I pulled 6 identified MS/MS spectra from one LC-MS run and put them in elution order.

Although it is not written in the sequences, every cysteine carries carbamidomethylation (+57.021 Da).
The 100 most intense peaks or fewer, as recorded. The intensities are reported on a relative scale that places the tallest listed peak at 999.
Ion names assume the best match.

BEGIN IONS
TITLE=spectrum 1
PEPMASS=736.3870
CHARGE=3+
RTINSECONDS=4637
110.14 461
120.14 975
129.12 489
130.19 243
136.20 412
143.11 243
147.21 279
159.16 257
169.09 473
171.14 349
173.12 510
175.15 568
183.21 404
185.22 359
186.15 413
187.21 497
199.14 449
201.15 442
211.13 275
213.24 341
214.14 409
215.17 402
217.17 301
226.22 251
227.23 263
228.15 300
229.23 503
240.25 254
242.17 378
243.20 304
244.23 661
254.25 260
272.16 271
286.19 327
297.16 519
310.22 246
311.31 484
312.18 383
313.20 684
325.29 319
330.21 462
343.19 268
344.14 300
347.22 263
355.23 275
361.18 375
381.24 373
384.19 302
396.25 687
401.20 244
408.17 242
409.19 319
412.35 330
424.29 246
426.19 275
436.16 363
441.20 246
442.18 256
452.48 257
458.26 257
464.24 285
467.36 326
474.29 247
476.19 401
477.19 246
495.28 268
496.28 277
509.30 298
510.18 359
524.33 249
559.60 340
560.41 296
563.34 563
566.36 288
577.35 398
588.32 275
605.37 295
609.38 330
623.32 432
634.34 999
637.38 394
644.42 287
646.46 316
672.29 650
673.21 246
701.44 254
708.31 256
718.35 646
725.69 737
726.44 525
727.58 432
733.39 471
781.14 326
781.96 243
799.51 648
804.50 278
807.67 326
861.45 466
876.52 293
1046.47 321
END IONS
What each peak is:
175.15 y1
464.24 y3
577.35 y4
634.34 y5
733.39 y6
804.50 y7
861.45 y8
495.28 y9^2
1046.47 y10
173.12 b2
286.19 b3
876.52 b9-H2O
355.23 a4
Leading candidate: TALPPDVSLPAVGQGAVGIECR
Certainty: probable, 90%
Also possible: nothing close
Modified residues: only the fixed ones | Error: -1.1 ppm | Share of listed intensity explained: 15%

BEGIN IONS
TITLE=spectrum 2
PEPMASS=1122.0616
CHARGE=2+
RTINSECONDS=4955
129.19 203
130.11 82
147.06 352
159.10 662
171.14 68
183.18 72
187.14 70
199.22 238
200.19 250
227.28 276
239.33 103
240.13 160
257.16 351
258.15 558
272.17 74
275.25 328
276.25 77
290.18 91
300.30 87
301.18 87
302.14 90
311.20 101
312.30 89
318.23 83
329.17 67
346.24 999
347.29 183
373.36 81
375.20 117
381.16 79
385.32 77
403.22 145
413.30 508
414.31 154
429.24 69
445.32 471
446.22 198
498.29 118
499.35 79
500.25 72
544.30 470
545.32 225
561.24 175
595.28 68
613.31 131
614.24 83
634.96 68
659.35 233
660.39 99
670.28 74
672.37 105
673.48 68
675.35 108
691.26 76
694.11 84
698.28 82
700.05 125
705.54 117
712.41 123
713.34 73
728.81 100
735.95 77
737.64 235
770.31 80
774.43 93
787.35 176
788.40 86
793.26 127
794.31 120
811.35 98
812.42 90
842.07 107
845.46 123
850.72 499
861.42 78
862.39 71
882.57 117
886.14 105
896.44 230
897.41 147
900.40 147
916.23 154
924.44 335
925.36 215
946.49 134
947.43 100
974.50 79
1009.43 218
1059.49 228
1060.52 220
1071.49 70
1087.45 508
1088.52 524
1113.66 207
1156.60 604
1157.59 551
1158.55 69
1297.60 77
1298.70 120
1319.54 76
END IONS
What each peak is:
147.06 y1
275.25 y2
346.24 y3
445.32 y4
659.35 y6
774.43 y7
845.46 y8
946.49 y9
1156.60 y11
1319.54 y12
916.23 y16^2
227.28 b2
413.30 b3
672.37 b5
787.35 b6
924.44 b7
1087.45 b8
1297.60 b10
257.16 y2-H2O
258.15 y2-NH3
329.17 y3-NH3
770.31 b6-NH3
199.22 a2
385.32 a3
896.44 a7
544.30 y5 or b4
850.72 y15^2 or b14^2
1059.49 y10 or a8
159.10 W immonium
414.31 b3 M+1
788.40 b6 M+1
925.36 b7 M+1
947.43 y9 M+1
1157.59 y11 M+1
Leading candidate: LLWMQDHYPLTADDVVAQK
Certainty: confident, 99%
Also possible: nothing close
Modified residues: none | Error: -0.3 ppm | Share of listed intensity explained: 56%

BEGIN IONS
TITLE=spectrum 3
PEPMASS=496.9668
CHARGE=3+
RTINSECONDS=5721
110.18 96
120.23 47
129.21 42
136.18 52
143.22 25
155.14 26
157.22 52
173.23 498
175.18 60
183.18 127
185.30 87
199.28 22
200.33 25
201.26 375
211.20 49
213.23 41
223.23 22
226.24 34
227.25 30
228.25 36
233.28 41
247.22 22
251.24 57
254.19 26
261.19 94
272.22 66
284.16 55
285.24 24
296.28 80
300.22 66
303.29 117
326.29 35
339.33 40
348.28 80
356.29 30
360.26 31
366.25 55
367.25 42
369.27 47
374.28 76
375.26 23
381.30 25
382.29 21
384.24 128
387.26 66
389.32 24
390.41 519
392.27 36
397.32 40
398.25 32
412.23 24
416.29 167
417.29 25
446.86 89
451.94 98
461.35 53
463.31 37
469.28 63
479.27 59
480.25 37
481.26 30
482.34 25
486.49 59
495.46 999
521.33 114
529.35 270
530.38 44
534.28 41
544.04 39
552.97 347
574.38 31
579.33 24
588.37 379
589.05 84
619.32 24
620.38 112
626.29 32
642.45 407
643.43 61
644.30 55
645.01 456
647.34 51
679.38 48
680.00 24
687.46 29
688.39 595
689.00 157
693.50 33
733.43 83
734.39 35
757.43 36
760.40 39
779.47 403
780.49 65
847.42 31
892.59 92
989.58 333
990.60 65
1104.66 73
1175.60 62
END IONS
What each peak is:
175.18 y1
303.29 y3
416.29 y4
529.35 y5
642.45 y6
779.47 y7
390.41 y7^2
892.59 y8
446.86 y8^2
989.58 y9
1104.66 y10
552.97 y10^2
1175.60 y11
588.37 y11^2
645.01 y12^2
688.39 y13^2
201.26 b2
847.42 b8
157.22 y1-H2O
228.25 y2-H2O
679.38 y13-H2O^2
183.18 b2-H2O
296.28 b3-H2O
173.23 a2
110.18 H immonium
417.29 y4 M+1
530.38 y5 M+1
643.43 y6 M+1
780.49 y7 M+1
990.60 y9 M+1
Leading candidate: ISLADPLHLILGAR
Certainty: probable, 95%
Also possible: nothing close
Modified residues: none | Error: -2.6 ppm | Share of listed intensity explained: 58%

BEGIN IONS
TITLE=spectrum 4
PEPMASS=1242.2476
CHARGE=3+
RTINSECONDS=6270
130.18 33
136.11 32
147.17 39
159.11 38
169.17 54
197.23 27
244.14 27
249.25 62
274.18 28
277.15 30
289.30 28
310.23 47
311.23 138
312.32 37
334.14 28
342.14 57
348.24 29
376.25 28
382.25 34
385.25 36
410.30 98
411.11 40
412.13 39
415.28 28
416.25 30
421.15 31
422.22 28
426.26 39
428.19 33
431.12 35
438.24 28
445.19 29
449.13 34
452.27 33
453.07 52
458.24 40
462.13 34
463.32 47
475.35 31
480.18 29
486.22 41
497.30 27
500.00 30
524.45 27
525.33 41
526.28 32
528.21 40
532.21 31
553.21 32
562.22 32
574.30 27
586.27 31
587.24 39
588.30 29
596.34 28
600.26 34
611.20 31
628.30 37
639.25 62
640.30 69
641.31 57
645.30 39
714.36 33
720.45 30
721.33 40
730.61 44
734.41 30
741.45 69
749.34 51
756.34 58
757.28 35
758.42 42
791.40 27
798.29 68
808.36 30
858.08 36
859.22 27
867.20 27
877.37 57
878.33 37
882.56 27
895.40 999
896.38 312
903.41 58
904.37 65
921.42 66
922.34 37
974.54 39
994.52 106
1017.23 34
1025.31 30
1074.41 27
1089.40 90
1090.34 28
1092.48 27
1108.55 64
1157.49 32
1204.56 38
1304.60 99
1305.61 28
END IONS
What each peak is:
147.17 y1
310.23 y2
438.24 y3
553.21 y4
640.30 y5
741.45 y6
798.29 y7
895.40 y8
994.52 y9
1108.55 y10
1304.60 y12
277.15 b2
348.24 b3
463.32 b4
808.36 b8
921.42 b9
1204.56 b12
445.19 b4-H2O
532.21 b5-H2O
903.41 b9-H2O
159.11 W immonium
896.38 y8 M+1
922.34 b9 M+1
1305.61 y12 M+1
Leading candidate: YIADSNSGLLGLQPEDWLDM(ox)ADPVNVPGTSDQYK
Certainty: confident, 98%
Also possible: nothing close
Modified residues: oxidation on M20 | Error: -1.1 ppm | Share of listed intensity explained: 45%

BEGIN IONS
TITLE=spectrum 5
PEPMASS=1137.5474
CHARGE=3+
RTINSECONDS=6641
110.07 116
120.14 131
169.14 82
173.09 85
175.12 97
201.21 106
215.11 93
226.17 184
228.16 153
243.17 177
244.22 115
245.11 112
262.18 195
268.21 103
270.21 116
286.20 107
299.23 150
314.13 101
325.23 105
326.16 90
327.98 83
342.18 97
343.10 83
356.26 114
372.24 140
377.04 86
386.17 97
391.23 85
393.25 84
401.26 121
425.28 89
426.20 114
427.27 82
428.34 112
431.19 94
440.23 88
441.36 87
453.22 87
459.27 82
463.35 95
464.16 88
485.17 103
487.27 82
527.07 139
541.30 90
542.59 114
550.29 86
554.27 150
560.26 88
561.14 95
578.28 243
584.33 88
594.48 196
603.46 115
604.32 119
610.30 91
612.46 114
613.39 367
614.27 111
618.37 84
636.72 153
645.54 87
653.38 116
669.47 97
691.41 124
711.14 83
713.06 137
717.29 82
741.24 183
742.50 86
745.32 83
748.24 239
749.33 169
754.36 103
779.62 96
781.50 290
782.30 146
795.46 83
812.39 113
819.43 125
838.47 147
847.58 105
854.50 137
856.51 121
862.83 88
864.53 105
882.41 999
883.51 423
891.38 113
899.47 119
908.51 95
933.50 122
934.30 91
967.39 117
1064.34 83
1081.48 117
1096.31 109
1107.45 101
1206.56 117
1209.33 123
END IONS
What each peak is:
262.18 y2
578.28 y6
691.41 y7
819.43 y9
933.50 y10
228.16 b2
299.23 b3
356.26 b4
243.17 b5^2
613.39 b6
781.50 b8
391.23 b8^2
847.58 b17^2
560.26 y6-H2O
864.53 b9-H2O
614.27 b6 M+1
934.30 y10 M+1
Leading candidate: RAAGEQPATPQVTAEDASASLAELLNAGLGGSDNE
Certainty: confident, 99%
Also possible: nothing close
Modified residues: none | Error: -0.9 ppm | Share of listed intensity explained: 20%

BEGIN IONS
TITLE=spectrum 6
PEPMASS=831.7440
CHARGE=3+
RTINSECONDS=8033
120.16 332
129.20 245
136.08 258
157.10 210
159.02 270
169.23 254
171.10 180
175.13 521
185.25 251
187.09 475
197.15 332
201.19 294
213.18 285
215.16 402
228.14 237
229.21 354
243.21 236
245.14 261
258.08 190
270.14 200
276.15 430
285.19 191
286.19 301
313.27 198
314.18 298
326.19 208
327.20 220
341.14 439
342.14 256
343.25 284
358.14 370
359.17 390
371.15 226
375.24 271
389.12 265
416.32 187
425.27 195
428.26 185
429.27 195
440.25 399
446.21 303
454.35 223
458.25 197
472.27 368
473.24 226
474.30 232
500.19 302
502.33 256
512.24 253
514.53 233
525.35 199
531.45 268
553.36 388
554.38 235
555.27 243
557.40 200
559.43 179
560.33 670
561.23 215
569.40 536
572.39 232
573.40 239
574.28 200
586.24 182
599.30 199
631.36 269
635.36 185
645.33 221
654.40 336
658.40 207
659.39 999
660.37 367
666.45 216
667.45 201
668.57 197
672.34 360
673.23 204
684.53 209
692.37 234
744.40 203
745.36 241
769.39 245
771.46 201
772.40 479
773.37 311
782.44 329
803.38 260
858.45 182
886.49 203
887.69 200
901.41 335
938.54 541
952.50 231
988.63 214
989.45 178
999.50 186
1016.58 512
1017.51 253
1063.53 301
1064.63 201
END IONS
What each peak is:
175.13 y1
276.15 y2
375.24 y3
446.21 y4
560.33 y5
659.39 y6
772.40 y7
901.41 y8
1016.58 y9
215.16 b2
314.18 b3
371.15 b4
458.25 b5
672.34 b7
771.46 b8
157.10 y1-H2O
428.26 y4-H2O
429.27 y4-NH3
999.50 y9-NH3
440.25 b5-H2O
654.40 b7-H2O
187.09 a2
286.19 a3
343.25 a4
561.23 y5 M+1
660.37 y6 M+1
673.23 b7 M+1
773.37 y7 M+1
1017.51 y9 M+1
Leading candidate: VDVGSTLVESAGETMDEIVNAVTR isolated at M+1
Certainty: probable, 90%
Also possible: nothing close
Modified residues: none | Share of listed intensity explained: 36%

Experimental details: The study asks whether mass spectrometry can characterise the proteome of the giant Salmonella phage SPN3US during liquid infection of Salmonella Typhimurium. Cultures were infected with phage or mock-infected with buffer and sampled at several time points after infection. Whole-cell proteins were separated by SDS-PAGE and each lane was cut into slices for LC-MS/MS. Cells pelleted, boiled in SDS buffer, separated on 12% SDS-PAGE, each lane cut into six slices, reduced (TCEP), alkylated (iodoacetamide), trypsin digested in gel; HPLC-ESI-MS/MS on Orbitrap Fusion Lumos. Sample details: organism: Salmonella enterica serovar Typhimurium; material: cells; medium: M9CA medium with glucose. Digest: trypsin. The experiment used Orbitrap Fusion Lumos as its mass spectrometer. Fragments were measured at unit resolution, so match them within 0.5 m/z.